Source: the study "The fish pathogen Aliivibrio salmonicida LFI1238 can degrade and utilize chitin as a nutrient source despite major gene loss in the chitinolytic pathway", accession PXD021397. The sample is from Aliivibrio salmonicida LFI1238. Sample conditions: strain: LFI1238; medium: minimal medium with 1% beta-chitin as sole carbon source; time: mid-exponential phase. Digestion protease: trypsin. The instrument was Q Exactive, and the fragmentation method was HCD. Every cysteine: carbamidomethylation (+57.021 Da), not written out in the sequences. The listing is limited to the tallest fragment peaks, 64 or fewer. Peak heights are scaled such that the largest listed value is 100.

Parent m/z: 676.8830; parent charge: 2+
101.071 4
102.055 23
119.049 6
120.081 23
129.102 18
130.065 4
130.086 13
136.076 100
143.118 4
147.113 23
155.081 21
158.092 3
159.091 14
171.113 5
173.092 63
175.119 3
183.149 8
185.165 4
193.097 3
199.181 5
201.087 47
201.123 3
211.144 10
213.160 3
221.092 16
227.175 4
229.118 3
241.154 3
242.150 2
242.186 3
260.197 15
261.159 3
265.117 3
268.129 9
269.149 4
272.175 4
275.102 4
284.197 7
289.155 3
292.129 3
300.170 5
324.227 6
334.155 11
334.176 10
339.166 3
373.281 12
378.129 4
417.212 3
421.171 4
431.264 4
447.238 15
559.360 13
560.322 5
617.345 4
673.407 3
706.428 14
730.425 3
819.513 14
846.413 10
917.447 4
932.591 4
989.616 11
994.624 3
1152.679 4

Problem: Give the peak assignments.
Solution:
  147.113 y1 +K
  260.197 y2 +L
  373.281 y3 +L
  559.360 y4 +W
  706.428 y5 +F
  819.513 y6 +L
  932.591 y7 +L
  989.616 y8 +G
  1152.679 y9 +Y
  201.087 b2 +AE
  421.171 b4 +YG
  129.102 y1-H2O
  130.086 y1-NH3
  242.186 y2-H2O
  173.092 a2
  143.118 int. GL-CO
  171.113 int. GL
  193.097 int. YG-CO
  199.181 int. LL-CO
  221.092 int. YG
  227.175 int. LL
  261.159 int. LF
  272.175 int. WL-CO
  284.197 int. GLL
  300.170 int. WL
  334.155 int. FW
  334.176 int. YGL
  431.264 int. GLLF
  447.238 int. LFW
  560.322 int. LLFW
  102.055 imm E
  120.081 imm F
  136.076 imm Y
  159.091 imm W

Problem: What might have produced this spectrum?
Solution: AEYGLLFWLLK (99%)

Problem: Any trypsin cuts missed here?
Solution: The peptide contains none.